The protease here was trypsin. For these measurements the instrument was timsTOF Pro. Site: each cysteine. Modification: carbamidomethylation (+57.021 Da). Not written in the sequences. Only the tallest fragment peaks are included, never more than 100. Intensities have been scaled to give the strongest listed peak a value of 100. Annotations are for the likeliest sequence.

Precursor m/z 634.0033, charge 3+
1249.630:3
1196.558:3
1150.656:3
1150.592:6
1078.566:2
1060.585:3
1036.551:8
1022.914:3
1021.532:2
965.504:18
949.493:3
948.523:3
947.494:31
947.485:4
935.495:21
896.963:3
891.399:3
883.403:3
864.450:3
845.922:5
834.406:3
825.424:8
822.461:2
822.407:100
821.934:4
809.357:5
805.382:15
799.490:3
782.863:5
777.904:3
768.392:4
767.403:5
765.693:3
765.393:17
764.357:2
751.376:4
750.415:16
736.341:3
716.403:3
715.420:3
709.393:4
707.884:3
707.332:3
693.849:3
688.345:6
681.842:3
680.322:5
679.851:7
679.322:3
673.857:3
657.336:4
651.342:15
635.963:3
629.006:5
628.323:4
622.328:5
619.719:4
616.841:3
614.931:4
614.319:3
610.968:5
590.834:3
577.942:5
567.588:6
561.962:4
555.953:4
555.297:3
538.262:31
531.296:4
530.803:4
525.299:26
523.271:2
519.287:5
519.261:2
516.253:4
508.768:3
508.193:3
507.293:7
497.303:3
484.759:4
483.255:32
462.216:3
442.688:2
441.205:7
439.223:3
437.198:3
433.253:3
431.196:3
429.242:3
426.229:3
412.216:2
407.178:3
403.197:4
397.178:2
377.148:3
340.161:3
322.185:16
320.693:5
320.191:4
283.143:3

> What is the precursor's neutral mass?
1898.988 Da. Working: subtract the proton mass 1.00728 from the m/z, then multiply by 3.

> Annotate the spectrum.
322.185 y2
538.262 y4
651.342 y5
765.393 y6
822.407 y7
935.495 y8
1036.551 y9
1150.592 y10
688.345 y12 2+
525.299 b5
750.415 b7
864.450 b8
965.504 b9
1249.630 b12
805.382 y7-NH3
403.197 y7-NH3 2+
679.851 y12-NH3 2+
507.293 b5-H2O
947.494 b9-H2O
1060.585 b10-H2O
497.303 a5
628.323 prec-NH3 3+
340.161 internal-PQN
412.216 internal-PVSQ
441.205 internal-SQPQ

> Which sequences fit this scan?
IPVSQPQNTIGNITDFR
Estimated confidence: 99%
Alternative assignments: nothing close

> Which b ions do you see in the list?
b5, b7, b8, b9 and b12.

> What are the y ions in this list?
y2, y4, y5, y6, y7, y8, y9, y10 and y12.